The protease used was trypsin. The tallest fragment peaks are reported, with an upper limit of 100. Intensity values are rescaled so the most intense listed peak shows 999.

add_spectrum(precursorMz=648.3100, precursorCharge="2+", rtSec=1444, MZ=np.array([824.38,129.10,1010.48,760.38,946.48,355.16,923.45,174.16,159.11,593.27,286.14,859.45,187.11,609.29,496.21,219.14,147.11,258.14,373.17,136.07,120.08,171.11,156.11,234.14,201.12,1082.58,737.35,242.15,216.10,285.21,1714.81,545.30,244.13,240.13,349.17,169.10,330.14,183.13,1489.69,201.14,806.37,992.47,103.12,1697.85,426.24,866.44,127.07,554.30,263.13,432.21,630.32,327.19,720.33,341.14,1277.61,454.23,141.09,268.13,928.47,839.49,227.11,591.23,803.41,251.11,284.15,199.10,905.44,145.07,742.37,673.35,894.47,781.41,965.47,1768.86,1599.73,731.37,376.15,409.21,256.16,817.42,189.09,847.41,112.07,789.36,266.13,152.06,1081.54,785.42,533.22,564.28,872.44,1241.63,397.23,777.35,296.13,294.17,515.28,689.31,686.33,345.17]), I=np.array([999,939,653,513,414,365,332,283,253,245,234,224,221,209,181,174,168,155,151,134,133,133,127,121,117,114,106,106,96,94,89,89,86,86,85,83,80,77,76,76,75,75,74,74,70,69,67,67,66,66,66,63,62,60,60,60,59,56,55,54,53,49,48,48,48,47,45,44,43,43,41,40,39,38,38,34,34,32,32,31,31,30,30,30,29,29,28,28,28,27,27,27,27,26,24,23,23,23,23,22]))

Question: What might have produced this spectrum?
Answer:
1. DGLSVSQLM[Oxidation]DSK (very strong)

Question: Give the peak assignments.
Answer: 234.14 = y(2), 349.17 = y(3), 496.21 = y(4), 609.29 = y(5), 737.35 = y(6), 824.38 = y(7), 923.45 = y(8), 1010.48 = y(9), 286.14 = b(3), 373.17 = b(4), 129.10 = y(1)-H2O, 432.21 = y(4)-CH4SO, 545.30 = y(5)-CH4SO, 673.35 = y(6)-CH4SO, 720.33 = y(6)-NH3, 760.38 = y(7)-CH4SO, 806.37 = y(7)-H2O, 859.45 = y(8)-CH4SO, 905.44 = y(8)-H2O, 946.48 = y(9)-CH4SO, 992.47 = y(9)-H2O, 268.13 = b(3)-H2O, 355.16 = b(4)-H2O, 454.23 = b(5)-H2O, 376.15 = internal LM[Oxidation]D

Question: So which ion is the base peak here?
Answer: m/z 824.38, ion y(7), the last 7 residues (SQLMDSK), charge 1+.

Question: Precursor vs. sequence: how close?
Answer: Using the theoretical m/z of 648.3110, one obtains an error of -1.6 ppm.

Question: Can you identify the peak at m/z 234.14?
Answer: The ion at m/z 234.14 is y(2), corresponding to the last 2 residues (SK), charge 1+.